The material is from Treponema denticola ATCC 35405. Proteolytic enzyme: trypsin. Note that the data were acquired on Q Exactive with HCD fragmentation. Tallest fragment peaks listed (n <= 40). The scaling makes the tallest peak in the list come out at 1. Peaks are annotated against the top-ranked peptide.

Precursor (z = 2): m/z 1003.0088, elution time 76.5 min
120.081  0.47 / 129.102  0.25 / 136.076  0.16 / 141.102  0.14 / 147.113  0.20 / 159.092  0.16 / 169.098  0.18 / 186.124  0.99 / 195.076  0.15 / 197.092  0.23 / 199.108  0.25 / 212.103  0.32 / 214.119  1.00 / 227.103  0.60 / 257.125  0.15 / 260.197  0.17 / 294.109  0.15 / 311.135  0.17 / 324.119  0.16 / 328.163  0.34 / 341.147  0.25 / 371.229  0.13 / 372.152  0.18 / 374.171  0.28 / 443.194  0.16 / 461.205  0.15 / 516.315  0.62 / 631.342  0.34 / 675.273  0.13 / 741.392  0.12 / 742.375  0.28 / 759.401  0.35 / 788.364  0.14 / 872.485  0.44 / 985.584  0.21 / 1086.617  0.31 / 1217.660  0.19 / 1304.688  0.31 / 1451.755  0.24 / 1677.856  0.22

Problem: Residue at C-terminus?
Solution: It is lysine (K).

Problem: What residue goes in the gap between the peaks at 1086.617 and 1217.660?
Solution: It works out to 131.043, which fits methionine (M) (residue mass 131.040).

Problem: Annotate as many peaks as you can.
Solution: 147.11 -> y1, 260.20 -> y2, 516.32 -> y5, 631.34 -> y6, 759.40 -> y7, 872.49 -> y8, 1086.62 -> y10, 1217.66 -> y11, 1304.69 -> y12, 1451.76 -> y13, 1677.86 -> y15, 214.12 -> b2, 328.16 -> b3, 788.36 -> b7, 129.10 -> y1-H2O, 371.23 -> y3-NH3, 741.39 -> y7-H2O, 742.38 -> y7-NH3, 197.09 -> b2-NH3, 311.14 -> b3-NH3, 186.12 -> a2, 199.11 -> int PE-CO, 212.10 -> int NP, 227.10 -> int PE, 257.13 -> int GAQ, 341.15 -> int NPE, 372.15 -> int QDGA, 374.17 -> int PEF, 461.21 -> int PEFS, 120.08 -> F immonium

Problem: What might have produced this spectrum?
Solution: NVNPEFSMTLIQDGAQIK
Reliability: 99%
Also possible: none close